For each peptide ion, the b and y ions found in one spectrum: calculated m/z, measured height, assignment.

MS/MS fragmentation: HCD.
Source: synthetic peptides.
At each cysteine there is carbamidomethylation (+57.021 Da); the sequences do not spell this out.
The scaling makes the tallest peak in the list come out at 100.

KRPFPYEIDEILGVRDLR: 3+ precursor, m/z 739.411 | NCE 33
• 175.119 34 (y1)
• 285.203 14 (b2)
• 288.203 100 (y2)
• 358.214 1 (y6++)
• 395.224 1 (b6++)
• 403.230 2 (y3)
• 414.756 1 (y7++)
• 459.745 4 (b7++)
• 471.298 6 (y8++)
• 516.287 1 (b8++)
• 529.325 2 (b4)
• 535.819 9 (y9++)
• 559.331 1 (y4)
• 573.801 3 (b9++)
• 593.333 1 (y10++)
• 638.322 4 (b10++)
• 649.875 3 (y11++)
• 694.864 1 (b11++)
• 714.396 1 (y12++)
• 715.421 2 (y6)
• 789.441 2 (b6)
• 828.505 1 (y7)
• 844.454 7 (y14++)
• 907.502 2 (b15++)
• 917.989 2 (y15++)
• 918.483 7 (b7)
• 965.015 31 (b16++)
• 966.515 16 (y16++)
• 1031.567 2 (b8)
• 1146.594 5 (b9)
• 1275.637 3 (b10)
• 1388.721 1 (b11)

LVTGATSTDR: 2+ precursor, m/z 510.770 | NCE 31
• 175.119 11 (y1)
• 213.160 34 (b2)
• 314.207 5 (b3)
• 391.194 2 (y3)
• 404.693 7 (y8++)
• 454.228 2 (y9++)
• 478.226 9 (y4)
• 579.273 21 (y5)
• 650.310 16 (y6)
• 707.332 29 (y7)
• 808.380 100 (y8)
• 907.448 6 (y9)

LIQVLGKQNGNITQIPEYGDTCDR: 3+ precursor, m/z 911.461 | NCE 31
• 175.119 13 (y1)
• 227.175 7 (b2)
• 355.234 28 (b3)
• 454.302 20 (b4)
• 551.224 18 (y4)
• 556.719 19 (y9++)
• 567.386 8 (b5)
• 583.338 3 (b11++)
• 613.261 3 (y10++)
• 639.880 6 (b12++)
• 690.404 5 (b13++)
• 723.273 9 (y6)
• 886.336 17 (y7)
• 1015.379 6 (y8)
• 1112.431 100 (y9)
• 1165.669 6 (b11)
• 1225.515 7 (y10)
• 1353.574 4 (y11)
• 1454.622 6 (y12)

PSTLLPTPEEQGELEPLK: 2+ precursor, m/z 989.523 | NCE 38
• 147.113 16 (y1)
• 185.092 28 (b2)
• 260.197 11 (y2)
• 286.140 100 (b3)
• 357.250 50 (y3)
• 399.224 62 (b4)
• 486.292 10 (y4)
• 512.308 8 (b5)
• 599.376 11 (y5)
• 609.361 4 (b6)
• 634.822 5 (y11++)
• 728.419 3 (y6)
• 785.440 15 (y7)
• 1042.542 6 (y9)
• 1250.626 3 (b12)
• 1268.637 20 (y11)
• 1369.685 4 (y12)
• 1466.737 20 (y13)

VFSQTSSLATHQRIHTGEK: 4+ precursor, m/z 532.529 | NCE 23
• 147.113 2 (y1)
• 247.144 19 (b2)
• 426.562 2 (y11+++)
• 484.767 1 (y8++)
• 522.278 4 (y14+++)
• 555.960 8 (y15+++)
• 598.647 5 (y16+++)
• 598.980 3 (b16+++)
• 603.821 4 (y10++)
• 627.657 100 (y17+++)
• 639.339 7 (y11++)
• 661.001 2 (b18+++)
• 676.680 27 (y18+++)
• 684.367 3 (y6)
• 695.881 3 (y12++)
• 739.397 6 (y13++)
• 782.913 8 (y14++)
• 833.437 27 (y15++)

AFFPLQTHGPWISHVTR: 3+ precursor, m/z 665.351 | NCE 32
• 175.119 12 (y1)
• 219.113 40 (b2)
• 276.167 3 (y2)
• 375.235 10 (y3)
• 498.275 2 (y8++)
• 512.294 9 (y4)
• 526.785 11 (y9++)
• 595.315 20 (y10++)
• 599.326 25 (y5)
• 645.839 13 (y11++)
• 709.868 18 (y12++)
• 712.410 11 (y6)
• 766.410 24 (y13++)
• 814.936 100 (y14++)
• 888.471 39 (y15++)
• 898.489 4 (y7)
• 995.542 27 (y8)
• 1052.564 52 (y9)
• 1189.623 18 (y10)
• 1290.670 16 (y11)

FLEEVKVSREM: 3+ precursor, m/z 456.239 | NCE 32
• 150.058 5 (y1)
• 261.160 10 (b2)
• 375.202 19 (y6++)
• 390.202 3 (b3)
• 424.737 20 (y7++)
• 435.202 5 (y3)
• 489.258 12 (y8++)
• 519.245 2 (b4)
• 522.234 66 (y4)
• 553.779 68 (y9++)
• 610.321 63 (y10++)
• 621.302 100 (y5)
• 749.397 71 (y6)
• 848.466 28 (y7)
• 977.508 16 (y8)
• 1106.551 3 (y9)

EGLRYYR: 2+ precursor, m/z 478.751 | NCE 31
• 175.119 29 (y1)
• 187.071 5 (b2)
• 300.155 1 (b3)
• 329.177 2 (y4++)
• 338.182 15 (y2)
• 385.719 2 (y5++)
• 414.230 100 (y6++)
• 456.257 7 (b4)
• 501.246 35 (y3)
• 619.320 4 (b5)
• 657.347 1 (y4)
• 782.383 10 (b6)

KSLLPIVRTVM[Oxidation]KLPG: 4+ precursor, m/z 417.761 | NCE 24
• 173.092 53 (y2)
• 216.134 3 (b2)
• 270.181 6 (b5++)
• 286.176 5 (y3)
• 329.218 42 (b3)
• 409.581 100 (y11+++)
• 442.302 62 (b4)
• 459.266 5 (y8++)
• 504.832 1 (b9++)
• 508.800 77 (y9++)
• 539.355 23 (b5)
• 561.307 2 (y5)
• 565.342 33 (y10++)
• 613.868 45 (y11++)
• 652.439 3 (b6)

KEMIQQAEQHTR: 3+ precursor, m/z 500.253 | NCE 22
• 258.145 5 (b2)
• 271.146 6 (y4++)
• 276.167 12 (y2)
• 315.668 11 (b5++)
• 335.667 7 (y5++)
• 371.186 18 (y6++)
• 379.697 16 (b6++)
• 389.185 6 (b3)
• 413.226 11 (y3)
• 415.215 11 (b7++)
• 435.215 8 (y7++)
• 479.737 7 (b8++)
• 499.244 21 (y8++)
• 502.269 14 (b4)
• 541.284 26 (y4)
• 555.786 8 (y9++)
• 612.296 14 (b10++)
• 621.306 56 (y10++)
• 630.328 15 (b5)
• 662.819 8 (b11++)
• 670.327 27 (y5)
• 685.828 100 (y11++)
• 741.364 29 (y6)
• 758.387 11 (b6)
• 869.422 7 (y7)
• 958.466 8 (b8)

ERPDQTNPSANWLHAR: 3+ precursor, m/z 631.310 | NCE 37
• 175.119 28 (y1)
• 192.111 9 (y3++)
• 246.156 27 (y2)
• 248.653 4 (y4++)
• 286.151 25 (b2)
• 313.648 5 (b5++)
• 341.693 4 (y5++)
• 364.172 5 (b6++)
• 383.215 62 (y3)
• 398.714 3 (y6++)
• 421.194 6 (b7++)
• 434.233 4 (y7++)
• 469.720 4 (b8++)
• 477.749 4 (y8++)
• 496.299 68 (y4)
• 498.231 71 (b4)
• 526.275 18 (y9++)
• 548.755 2 (b10++)
• 626.289 47 (b5)
• 682.378 42 (y5)
• 698.816 1 (b12++)
• 727.337 31 (b6)
• 796.421 62 (y6)
• 841.380 100 (b7)
• 867.458 73 (y7)
• 954.490 45 (y8)
• 1025.465 3 (b9)
• 1051.543 65 (y9)
• 1096.502 5 (b10)
• 1165.586 5 (y10)
• 1210.545 13 (b11)
• 1396.624 1 (b12)
• 1509.708 1 (b13)
• 1509.719 1 (y13)

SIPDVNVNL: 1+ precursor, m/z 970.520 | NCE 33
• 201.123 27 (b2)
• 246.145 78 (y2)
• 298.176 4 (b3)
• 345.213 11 (y3)
• 413.203 9 (b4)
• 459.256 12 (y4)
• 512.271 18 (b5)
• 558.325 8 (y5)
• 626.314 8 (b6)
• 725.383 30 (b7)
• 770.404 100 (y7)

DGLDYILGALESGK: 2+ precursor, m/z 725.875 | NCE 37
• 147.113 12 (y1)
• 173.056 18 (b2)
• 204.134 20 (y2)
• 286.140 55 (b3)
• 291.166 81 (y3)
• 401.167 56 (b4)
• 420.209 45 (y4)
• 533.293 34 (y5)
• 564.230 22 (b5)
• 604.330 23 (y6)
• 661.352 100 (y7)
• 677.314 5 (b6)
• 774.436 98 (y8)
• 887.520 39 (y9)
• 1050.583 17 (y10)
• 1165.610 17 (y11)

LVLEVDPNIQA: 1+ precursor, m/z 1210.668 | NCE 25
• 213.160 2 (b2)
• 218.114 2 (y2)
• 326.244 3 (b3)
• 331.198 4 (y3)
• 455.286 11 (b4)
• 542.293 100 (y5)
• 554.355 8 (b5)
• 657.320 28 (y6)
• 669.382 24 (b6)
• 756.389 3 (y7)
• 880.477 17 (b8)
• 885.431 4 (y8)
• 993.562 55 (b9)
• 998.515 8 (y9)
• 1121.620 20 (b10)